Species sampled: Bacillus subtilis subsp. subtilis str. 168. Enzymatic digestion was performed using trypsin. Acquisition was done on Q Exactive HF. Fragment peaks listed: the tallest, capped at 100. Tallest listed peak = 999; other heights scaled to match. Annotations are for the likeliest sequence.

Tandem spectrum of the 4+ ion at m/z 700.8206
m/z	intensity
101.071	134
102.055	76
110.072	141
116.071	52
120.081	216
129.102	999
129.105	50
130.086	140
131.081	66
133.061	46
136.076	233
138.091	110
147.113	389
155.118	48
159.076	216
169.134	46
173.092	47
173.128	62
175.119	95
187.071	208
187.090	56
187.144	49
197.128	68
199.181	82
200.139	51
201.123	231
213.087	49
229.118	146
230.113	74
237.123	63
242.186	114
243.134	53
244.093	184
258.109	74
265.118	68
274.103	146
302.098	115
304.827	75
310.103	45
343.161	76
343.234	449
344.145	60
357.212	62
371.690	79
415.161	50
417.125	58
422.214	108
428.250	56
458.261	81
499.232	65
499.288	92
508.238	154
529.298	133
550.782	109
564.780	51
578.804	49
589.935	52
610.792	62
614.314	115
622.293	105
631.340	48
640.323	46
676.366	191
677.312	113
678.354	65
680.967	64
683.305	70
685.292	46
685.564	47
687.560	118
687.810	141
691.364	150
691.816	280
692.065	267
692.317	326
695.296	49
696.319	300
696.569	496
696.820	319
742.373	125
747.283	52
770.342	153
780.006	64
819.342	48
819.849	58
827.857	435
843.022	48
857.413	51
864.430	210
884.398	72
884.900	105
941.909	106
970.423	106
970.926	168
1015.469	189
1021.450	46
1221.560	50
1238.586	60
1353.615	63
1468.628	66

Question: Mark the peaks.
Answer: 147.113 [y1]; 343.234 [y3]; 458.261 [y4]; 529.298 [y5]; 676.366 [y6]; 864.430 [y8]; 242.186 [b2]; 357.212 [b3]; 428.250 [b4]; 499.288 [b5]; 614.314 [b6]; 742.373 [b7]; 371.690 [b7(2+)]; 422.214 [b8(2+)]; 1015.469 [b10]; 508.238 [b10(2+)]; 564.780 [b11(2+)]; 622.293 [b12(2+)]; 129.102 [y1-H2O]; 130.086 [y1-NH3]; 1238.586 [y11-H2O]; 1353.615 [y12-H2O]; 677.312 [y12-H2O(2+)]; 1468.628 [y13-H2O]; 770.342 [y14-H2O(2+)]; 884.398 [y16-H2O(2+)]; 941.909 [y17-H2O(2+)]; 970.423 [y18-H2O(2+)]; 499.232 [b10-H2O(2+)]; 827.857 [b16-H2O(2+)]; 696.319 [prec-H2O(4+)]; 696.569 [prec-NH3(4+)]; 131.081 [internal-TG-CO]; 159.076 [internal-TG]; 169.134 [internal-PV-CO]; 187.071 [internal-DA]; 197.128 [internal-PV]; 201.123 [internal-DI-CO]; 213.087 [internal-DP]; 229.118 [internal-DI]; 230.113 [internal-QT]; 237.123 [internal-TY-CO]; 244.093 [internal-DQ]; 258.109 [internal-DAA]; 265.118 [internal-TY]; 274.103 [internal-TGD]; 302.098 [internal-DAD]; 344.145 [internal-DID]; 417.125 [internal-DADD]; 101.071 [Imm-Q]; 120.081 [Imm-F]; 136.076 [Imm-Y]; 696.820 [prec-NH3(4+) M+1]; 884.900 [y16-H2O(2+) M+1]; 970.926 [y18-H2O(2+) M+1]

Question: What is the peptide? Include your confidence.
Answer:
1. LKDAADQTGDIDADDQTYGMFADPVK [99%]

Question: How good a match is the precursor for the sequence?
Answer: Calculated m/z 700.8209 implies an error of -0.4 ppm.

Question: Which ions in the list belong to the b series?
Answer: b2, b3, b4, b5, b6, b7, b8, b10, b11 and b12.